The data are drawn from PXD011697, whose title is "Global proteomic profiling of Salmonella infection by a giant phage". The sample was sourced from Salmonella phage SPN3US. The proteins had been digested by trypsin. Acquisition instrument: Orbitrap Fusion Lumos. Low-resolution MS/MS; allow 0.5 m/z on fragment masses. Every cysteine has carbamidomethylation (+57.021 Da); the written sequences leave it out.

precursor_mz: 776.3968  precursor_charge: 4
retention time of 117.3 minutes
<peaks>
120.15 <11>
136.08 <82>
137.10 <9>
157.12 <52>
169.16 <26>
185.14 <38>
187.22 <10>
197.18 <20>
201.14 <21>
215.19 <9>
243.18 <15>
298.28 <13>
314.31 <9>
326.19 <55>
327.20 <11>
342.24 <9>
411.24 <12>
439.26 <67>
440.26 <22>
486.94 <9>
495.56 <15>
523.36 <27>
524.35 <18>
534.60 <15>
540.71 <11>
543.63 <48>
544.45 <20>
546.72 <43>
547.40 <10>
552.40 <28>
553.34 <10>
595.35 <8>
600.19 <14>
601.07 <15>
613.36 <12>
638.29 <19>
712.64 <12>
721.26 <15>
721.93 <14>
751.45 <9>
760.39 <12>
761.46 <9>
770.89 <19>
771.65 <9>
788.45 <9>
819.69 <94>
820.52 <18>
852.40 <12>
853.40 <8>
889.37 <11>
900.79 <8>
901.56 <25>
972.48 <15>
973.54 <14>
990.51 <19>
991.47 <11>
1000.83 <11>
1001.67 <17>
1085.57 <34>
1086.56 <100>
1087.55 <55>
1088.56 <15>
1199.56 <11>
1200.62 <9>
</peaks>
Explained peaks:
136.08,immonium Y
157.12,a2 or y1-H2O
543.63,y9^2+
546.72,y14^3+
185.14,b2
1085.57,y9
523.36,y4
770.89,y13^2+
990.51,b9
972.48,b9-H2O
298.28,b3
760.39,b7
613.36,b6
889.37,b8
991.47,b9 iso1
1000.83,y17^2+ or b18-H2O^2+
120.15,immonium F
595.35,b6-H2O
900.79,y15^2+
Ranked matches:
1. AILEDAFETIAEYPVEIIPHTINGYQR [very high]
Elemental formula: C142H216N34O44; Calculated monoisotopic mass: 3101.5710 Da; Precursor mass error: -4.1 ppm; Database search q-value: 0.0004; Source protein: Uncharacterized protein (SPN3US_0254, G5DEZ7); Protein positions: 41-67; Species: Salmonella phage; Order taken from the database: A1-I2, E4-A6, I10-E12, V15-I18, P19-N23, G24-R27